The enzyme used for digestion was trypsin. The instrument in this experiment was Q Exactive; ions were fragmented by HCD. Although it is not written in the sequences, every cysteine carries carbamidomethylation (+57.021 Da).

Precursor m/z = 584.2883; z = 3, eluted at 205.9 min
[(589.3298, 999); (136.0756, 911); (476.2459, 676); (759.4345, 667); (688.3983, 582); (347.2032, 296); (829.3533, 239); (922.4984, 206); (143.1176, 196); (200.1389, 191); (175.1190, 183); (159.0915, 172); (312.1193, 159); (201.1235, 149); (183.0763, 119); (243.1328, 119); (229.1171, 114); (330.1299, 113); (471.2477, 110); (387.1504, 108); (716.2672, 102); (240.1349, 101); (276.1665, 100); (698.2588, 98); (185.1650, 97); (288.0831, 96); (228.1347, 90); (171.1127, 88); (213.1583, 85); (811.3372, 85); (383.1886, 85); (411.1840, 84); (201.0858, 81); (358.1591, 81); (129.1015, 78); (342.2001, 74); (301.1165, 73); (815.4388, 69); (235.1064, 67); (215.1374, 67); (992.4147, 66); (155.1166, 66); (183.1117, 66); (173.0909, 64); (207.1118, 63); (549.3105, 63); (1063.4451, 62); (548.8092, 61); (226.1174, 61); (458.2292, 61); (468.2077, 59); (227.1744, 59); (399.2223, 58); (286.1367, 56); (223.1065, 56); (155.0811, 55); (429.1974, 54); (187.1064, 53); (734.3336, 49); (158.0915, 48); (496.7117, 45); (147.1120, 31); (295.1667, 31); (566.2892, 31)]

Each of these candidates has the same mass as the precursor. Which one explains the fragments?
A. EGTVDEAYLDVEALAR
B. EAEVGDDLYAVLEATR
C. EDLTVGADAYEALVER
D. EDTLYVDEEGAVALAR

B, namely EAEVGDDLYAVLEATR.

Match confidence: 99%
Ion assignments:
175.1190: y1
276.1665: y2
347.2032: y3
476.2459: y4
589.3298: y5
295.1667: y5^2
688.3983: y6
759.4345: y7
922.4984: y8
201.0858: b2
330.1299: b3
429.1974: b4
716.2672: b7
829.3533: b8
992.4147: b9
158.0915: y1-NH3
183.0763: b2-H2O
312.1193: b3-H2O
411.1840: b4-H2O
468.2077: b5-H2O
698.2588: b7-H2O
173.0909: a2
143.1176: internal AV-CO
171.1127: internal AV
185.1650: internal VL-CO
201.1235: internal EV-CO
207.1118: internal YA-CO
213.1583: internal VL
215.1374: internal LE-CO
229.1171: internal EV
235.1064: internal YA
243.1328: internal LE
286.1367: internal EVG
288.0831: internal GDD
342.2001: internal VLE
387.1504: internal VGDD
136.0756: immonium Y